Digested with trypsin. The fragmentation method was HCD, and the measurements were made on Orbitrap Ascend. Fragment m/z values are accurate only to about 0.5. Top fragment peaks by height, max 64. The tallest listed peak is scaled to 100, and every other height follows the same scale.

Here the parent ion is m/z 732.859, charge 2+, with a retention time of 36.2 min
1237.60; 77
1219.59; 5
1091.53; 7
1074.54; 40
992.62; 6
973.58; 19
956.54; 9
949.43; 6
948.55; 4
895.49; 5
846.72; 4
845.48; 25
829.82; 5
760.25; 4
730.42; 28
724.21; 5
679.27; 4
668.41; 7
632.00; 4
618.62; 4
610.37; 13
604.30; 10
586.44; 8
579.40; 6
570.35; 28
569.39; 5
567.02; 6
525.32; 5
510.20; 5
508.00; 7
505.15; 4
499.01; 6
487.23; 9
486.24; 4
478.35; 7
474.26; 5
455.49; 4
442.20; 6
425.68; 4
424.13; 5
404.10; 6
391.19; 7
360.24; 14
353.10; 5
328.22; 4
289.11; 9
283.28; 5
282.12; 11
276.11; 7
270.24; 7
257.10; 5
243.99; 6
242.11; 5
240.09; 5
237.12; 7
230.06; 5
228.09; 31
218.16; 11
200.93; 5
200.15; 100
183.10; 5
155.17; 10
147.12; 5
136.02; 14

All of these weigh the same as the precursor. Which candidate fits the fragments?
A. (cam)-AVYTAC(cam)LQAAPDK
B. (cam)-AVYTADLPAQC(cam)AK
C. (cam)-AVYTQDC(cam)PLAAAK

Select C ((cam)-AVYTQDC(cam)PLAAAK).

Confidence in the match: 85%
Assigned peaks: a2 (200.15) | y11 (1237.60) | y10 (1074.54) | b2 (228.09) | y7 (730.42) | y6 (570.35) | y8 (845.48) | y9 (973.58) | immonium Y (136.02) | y4 (360.24) | y11-H2O++ (610.37) | y2 (218.16) | y3 (289.11) | y9++ (487.23) | y9-NH3 (956.54) | b3 (391.19) | b4-H2O (474.26) | y1 (147.12) | b7 (895.49)